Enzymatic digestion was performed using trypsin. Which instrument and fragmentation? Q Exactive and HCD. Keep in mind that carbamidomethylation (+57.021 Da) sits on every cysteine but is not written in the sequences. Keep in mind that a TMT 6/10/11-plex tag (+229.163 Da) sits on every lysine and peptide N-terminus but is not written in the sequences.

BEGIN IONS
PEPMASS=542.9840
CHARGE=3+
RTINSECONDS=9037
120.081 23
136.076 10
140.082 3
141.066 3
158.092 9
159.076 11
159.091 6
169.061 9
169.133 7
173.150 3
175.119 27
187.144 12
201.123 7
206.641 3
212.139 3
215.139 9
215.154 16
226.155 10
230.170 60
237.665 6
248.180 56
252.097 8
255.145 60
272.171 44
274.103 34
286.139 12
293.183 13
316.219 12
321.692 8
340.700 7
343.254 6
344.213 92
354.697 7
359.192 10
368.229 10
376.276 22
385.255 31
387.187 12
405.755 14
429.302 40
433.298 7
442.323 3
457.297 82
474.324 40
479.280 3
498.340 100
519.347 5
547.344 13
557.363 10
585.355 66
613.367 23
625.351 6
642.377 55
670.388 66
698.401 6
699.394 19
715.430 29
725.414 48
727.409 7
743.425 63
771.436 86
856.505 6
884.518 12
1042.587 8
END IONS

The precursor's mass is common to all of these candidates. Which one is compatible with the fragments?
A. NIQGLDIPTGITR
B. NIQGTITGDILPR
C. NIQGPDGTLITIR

B, that is, NIQGTITGDILPR.

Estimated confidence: secure, 99%
Ions assigned: 141.066 is int(GT-H2O), 158.092 is y1-NH3, 159.076 is int(GT), 175.119 is y1, 187.144 is int(TI-CO), 215.139 is int(TI), 230.170 is whole tag, 255.145 is y2-NH3, 272.171 is y2, 274.103 is int(TGD), 286.139 is int(GDI), 316.219 is a1, 344.213 is b1, 368.229 is y3-NH3, 385.255 is y3, 387.187 is int(ITGD), 429.302 is a2, 457.297 is b2, 498.340 is y4, 557.363 is a3, 585.355 is b3, 613.367 is y5, 625.351 is b4-NH3, 642.377 is b4, 670.388 is y6, 715.430 is a5, 725.414 is b5-H2O, 743.425 is b5, 771.436 is y7, 856.505 is b6, 884.518 is y8, 1042.587 is y10